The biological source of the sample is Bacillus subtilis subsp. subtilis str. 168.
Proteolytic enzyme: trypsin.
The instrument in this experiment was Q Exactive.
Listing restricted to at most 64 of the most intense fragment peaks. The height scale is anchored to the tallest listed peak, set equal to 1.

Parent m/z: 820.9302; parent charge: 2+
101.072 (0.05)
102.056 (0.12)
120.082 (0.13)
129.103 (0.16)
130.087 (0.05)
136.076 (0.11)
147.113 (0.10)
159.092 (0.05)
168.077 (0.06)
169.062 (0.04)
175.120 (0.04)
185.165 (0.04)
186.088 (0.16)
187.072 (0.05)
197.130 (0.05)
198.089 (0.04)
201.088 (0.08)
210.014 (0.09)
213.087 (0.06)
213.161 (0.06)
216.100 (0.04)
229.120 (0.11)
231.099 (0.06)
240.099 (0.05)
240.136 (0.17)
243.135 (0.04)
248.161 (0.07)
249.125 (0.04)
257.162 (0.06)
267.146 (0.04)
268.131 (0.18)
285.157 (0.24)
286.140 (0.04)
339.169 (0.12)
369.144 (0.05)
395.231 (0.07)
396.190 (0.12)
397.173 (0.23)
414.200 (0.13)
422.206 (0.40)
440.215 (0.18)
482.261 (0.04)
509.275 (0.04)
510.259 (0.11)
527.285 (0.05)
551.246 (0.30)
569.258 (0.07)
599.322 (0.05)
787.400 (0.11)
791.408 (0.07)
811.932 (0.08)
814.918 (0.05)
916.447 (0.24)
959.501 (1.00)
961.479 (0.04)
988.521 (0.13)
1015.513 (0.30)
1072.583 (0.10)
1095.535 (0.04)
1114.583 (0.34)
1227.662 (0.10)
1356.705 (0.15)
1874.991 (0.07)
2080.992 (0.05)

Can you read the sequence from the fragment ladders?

With a charge of 2+, the precursor at m/z 820.9302 amounts to 1639.846 Da as a neutral molecule.

Starting from water plus a proton (19.018), the y series reads from the C-terminus:
y1 147.113: +128.095 = K
y2 248.161: +101.048 = T
y3 395.231: +147.070 = F
y5 599.322: +204.091 = perhaps F + G (order unknown)
y7 787.400: +188.078 = perhaps G + M, or S + T (order unknown)
y8 916.447: +129.047 = E
y9 1015.513: +99.066 = V
y10 1114.583: +99.070 = V
y11 1227.662: +113.079 = L/I
y12 1356.705: +129.043 = E
From the end of the y ladder to the whole peptide (MH+): 284.15 = perhaps Q + R (order unknown)

b-ion ladder, read starting at the N-terminus, from a single proton (1.007):
b2 186.088: +185.081 = perhaps A + N, or G + Q (order unknown)
b3 285.157: +99.069 = V
b4 414.200: +129.043 = E
b5 527.285: +113.085 = L/I

Result: {185.081}VELVVE{188.078}{204.091}FTK, incomplete where a mass is shown. Mass does not tell L from I, so L stands for either.

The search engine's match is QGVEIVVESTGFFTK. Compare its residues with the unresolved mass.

The gap of 185.081 is QG, calculated 185.080.
The gap of 188.078 is ST, calculated 188.080.
The gap of 204.091 is GF, calculated 204.090.
Whole peptide: calculated 1639.846 Da, measured 1639.846.

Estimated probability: 99%
Peak annotations: 101.072 (a1), 102.056 (imm(E)), 120.082 (imm(F)), 129.103 (y1-H2O), 130.087 (y1-NH3), 147.113 (y1), 168.077 (b2-H2O), 169.062 (b2-NH3), 185.165 (IV-CO internal), 186.088 (b2), 213.161 (IV internal), 229.120 (VE internal), 243.135 (EI internal), 248.161 (y2), 249.125 (FT internal), 257.162 (a3), 267.146 (b3-H2O), 268.131 (b3-NH3), 285.157 (b3), 286.140 (GVE internal), 395.231 (y3), 396.190 (b4-H2O), 397.173 (b4-NH3), 414.200 (b4), 509.275 (b5-H2O), 510.259 (b5-NH3), 527.285 (b5), 599.322 (y5), 787.400 (y7), 811.932 (precursor-H2O++), 916.447 (y8), 1015.513 (y9), 1114.583 (y10), 1227.662 (y11), 1356.705 (y12)